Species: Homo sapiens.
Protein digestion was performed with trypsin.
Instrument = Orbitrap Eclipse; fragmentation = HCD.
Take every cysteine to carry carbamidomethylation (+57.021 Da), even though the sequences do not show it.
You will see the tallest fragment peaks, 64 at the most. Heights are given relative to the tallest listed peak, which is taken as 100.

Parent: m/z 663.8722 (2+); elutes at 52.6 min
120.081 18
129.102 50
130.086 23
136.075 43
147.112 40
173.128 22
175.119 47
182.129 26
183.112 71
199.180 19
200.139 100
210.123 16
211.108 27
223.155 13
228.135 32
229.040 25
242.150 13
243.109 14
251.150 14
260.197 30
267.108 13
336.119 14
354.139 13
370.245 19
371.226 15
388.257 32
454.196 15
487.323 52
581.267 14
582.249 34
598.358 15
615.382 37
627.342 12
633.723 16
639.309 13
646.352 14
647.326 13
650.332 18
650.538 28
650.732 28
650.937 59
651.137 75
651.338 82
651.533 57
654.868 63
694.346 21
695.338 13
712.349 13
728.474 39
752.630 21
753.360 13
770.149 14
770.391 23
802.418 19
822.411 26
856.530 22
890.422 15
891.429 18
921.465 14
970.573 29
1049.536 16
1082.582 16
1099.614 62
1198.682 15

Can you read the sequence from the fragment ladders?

For precursor m/z 663.8722 and charge 2+: neutral mass 1325.730 Da.

The y series is read from the C-terminus and starts from water plus a proton (19.018):
y1 147.112: +128.094 = K
y2 260.197: +113.085 = L/I
y3 388.257: +128.060 = Q
y4 487.323: +99.066 = V
y5 615.382: +128.059 = Q
y6 728.474: +113.092 = L/I
y7 856.530: +128.056 = Q
y8 970.573: +114.043 = N
y9 1099.614: +129.041 = E
y10 1198.682: +99.068 = V
From the final y ion to the full peptide (MH+): 128.06 = Q

Record: peptide QVENQLQVQLK, matched; mass 1325.730 Da, calculated. The ladders do not distinguish L from I.

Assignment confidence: 0.99
Peak labels:
147.11,y1+
260.20,y2+
388.26,y3+
487.32,y4+
615.38,y5+
728.47,y6+
856.53,y7+
970.57,y8+
1099.61,y9+
1198.68,y10+
228.14,b2+
129.10,y1-H2O+
130.09,y1-NH3+
370.25,y3-H2O+
371.23,y3-NH3+
598.36,y5-NH3+
1082.58,y9-NH3+
210.12,b2-H2O+
211.11,b2-NH3+
454.20,b4-NH3+
581.27,b5-H2O+
582.25,b5-NH3+
694.35,b6-H2O+
695.34,b6-NH3+
822.41,b7-H2O+
921.47,b8-H2O+
1049.54,b9-H2O+
200.14,a2+
654.87,precursor-H2O++
242.15,int. QL
243.11,int. NQ